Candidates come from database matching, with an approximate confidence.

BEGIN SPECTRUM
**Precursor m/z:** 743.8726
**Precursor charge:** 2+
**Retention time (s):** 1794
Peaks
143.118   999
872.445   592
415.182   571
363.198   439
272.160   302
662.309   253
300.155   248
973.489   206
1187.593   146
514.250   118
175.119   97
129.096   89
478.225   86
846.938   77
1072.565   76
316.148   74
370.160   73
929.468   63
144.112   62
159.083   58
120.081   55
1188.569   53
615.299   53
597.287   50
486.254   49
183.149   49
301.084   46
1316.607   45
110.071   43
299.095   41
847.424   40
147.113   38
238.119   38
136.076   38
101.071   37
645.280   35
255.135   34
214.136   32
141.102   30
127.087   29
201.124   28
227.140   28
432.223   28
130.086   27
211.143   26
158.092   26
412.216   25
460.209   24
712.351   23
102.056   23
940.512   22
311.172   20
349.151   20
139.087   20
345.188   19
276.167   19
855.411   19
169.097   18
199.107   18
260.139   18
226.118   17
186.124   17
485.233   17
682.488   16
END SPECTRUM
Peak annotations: 175.12 = y1, 276.17 = y2, 363.20 = y3, 478.23 = y4, 662.31 = y6, 872.45 = y8, 973.49 = y9, 1072.57 = y10, 1187.59 = y11, 300.16 = b2, 415.18 = b3, 514.25 = b4, 615.30 = b5, 712.35 = b6, 158.09 = y1-NH3, 345.19 = y3-H2O, 645.28 = y6-NH3, 855.41 = y8-NH3, 597.29 = b5-H2O, 143.12 = a1, 272.16 = a2, 486.25 = a4, 183.15 = int. PI-CO, 199.11 = int. TP, 201.12 = int. VT, 211.14 = int. PI, 316.15 = int. DVT, 102.06 = immonium E
Possible identities:
* [+57.0215]-IEDVTPIPSDSTR (60%)
* IE[+57.0215]DVTPIPSDSTR (15%)
Same sequence; the site is what is uncertain.

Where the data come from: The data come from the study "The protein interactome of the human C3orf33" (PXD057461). Organism of origin: Homo sapiens. The digestion used trypsin. The peptides were measured on Q Exactive.